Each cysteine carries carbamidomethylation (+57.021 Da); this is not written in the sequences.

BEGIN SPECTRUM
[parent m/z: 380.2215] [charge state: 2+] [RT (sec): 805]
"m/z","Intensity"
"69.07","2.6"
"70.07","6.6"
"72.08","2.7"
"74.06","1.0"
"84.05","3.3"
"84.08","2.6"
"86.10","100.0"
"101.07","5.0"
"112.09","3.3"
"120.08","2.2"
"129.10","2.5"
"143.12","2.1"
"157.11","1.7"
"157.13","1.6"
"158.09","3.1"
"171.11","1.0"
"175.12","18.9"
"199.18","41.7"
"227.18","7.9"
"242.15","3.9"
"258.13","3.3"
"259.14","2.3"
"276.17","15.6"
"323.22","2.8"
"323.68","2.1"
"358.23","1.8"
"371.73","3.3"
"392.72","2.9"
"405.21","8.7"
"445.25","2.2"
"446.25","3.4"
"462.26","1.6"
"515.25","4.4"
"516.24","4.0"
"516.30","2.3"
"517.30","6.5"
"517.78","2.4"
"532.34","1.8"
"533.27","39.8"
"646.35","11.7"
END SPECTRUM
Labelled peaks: 175.12 -> y1+ +R, 533.27 -> y5+, 646.35 -> y6+ +L, 323.68 -> y6++, 227.18 -> b2+ +LL, 157.11 -> y1-H2O+, 158.09 -> y1-NH3+, 516.24 -> y5-NH3+, 258.13 -> y5-H2O++, 199.18 -> a2+, 84.05 -> immonium E-H2O, 86.10 -> immonium L/I, 112.09 -> immonium R-NH3
Interpretation: LLSAEAR, probability 0.70
Observed mass: 758.428 Da

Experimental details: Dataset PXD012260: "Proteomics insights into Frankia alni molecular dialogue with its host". Organism: Frankia alni ACN14a. Recorded for this sample: strain: ACN14a. Digestion was done with trypsin. MS used: Q Exactive.